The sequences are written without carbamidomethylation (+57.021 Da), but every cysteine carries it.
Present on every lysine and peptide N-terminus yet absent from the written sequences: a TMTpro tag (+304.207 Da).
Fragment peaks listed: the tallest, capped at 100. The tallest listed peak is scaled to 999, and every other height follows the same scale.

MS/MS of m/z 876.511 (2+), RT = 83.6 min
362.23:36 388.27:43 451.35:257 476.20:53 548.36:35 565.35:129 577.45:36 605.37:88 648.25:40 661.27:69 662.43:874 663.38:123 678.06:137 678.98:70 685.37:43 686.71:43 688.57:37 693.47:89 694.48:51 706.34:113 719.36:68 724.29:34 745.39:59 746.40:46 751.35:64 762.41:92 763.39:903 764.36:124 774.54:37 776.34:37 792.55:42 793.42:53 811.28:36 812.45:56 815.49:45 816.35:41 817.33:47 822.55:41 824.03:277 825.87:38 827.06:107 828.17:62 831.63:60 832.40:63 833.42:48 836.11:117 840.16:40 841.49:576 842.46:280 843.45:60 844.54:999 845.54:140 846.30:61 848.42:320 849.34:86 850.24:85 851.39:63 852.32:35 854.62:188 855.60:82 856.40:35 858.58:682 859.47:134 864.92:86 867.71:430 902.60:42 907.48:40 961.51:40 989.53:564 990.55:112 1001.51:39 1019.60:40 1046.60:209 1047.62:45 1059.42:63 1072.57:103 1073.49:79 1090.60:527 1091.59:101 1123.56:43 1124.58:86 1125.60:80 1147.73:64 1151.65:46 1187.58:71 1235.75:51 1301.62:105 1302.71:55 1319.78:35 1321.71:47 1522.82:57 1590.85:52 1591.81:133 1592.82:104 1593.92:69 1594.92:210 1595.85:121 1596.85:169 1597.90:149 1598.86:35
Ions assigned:
m/z 763.39: b5 or y4
m/z 662.43: y3
m/z 989.53: y6 or b7
m/z 1090.60: b8
m/z 867.71: prec-H2O²⁺
m/z 848.42: a6
m/z 451.35: y1
m/z 1046.60: y7
m/z 565.35: y2
m/z 663.38: y3 13C
m/z 706.34: b4
m/z 1301.62: b10
m/z 1072.57: b8-H2O
m/z 1091.59: b8 13C
m/z 605.37: b3
m/z 1187.58: b9
m/z 1147.73: y8
m/z 1302.71: b10 13C
m/z 476.20: b2
m/z 1047.62: y7 13C
m/z 961.51: a7
m/z 577.45: a3
m/z 362.23: b1
m/z 548.36: y2-NH3
Proposed peptide: GNETGLITPNK 99%
Explained intensity: 40%
Cleavages seen: 7 of 10
Protein: Breast cancer type 1 susceptibility protein (BRCA1, P38398)
Position in protein: 960-970
Organism: Homo sapiens
Order not shown by the fragments: G5-T8

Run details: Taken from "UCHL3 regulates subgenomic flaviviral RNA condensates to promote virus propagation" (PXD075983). In terms of species, the sample is from Homo sapiens. Conditions of this sample: strain: HEK293; material: streptavidin pulldown of cell lysate; extract: biotinylated proteins (BASU proximity labelling, streptavidin enrichment); mixed conditions: ZIKV sfRNA-BoxB or control RNA motif, Zika virus or mock infection. Digestion: trypsin. The measurements used Q Exactive HF as the mass spectrometer and CID for fragmentation. Expect fragment mass errors of up to 0.5 m/z.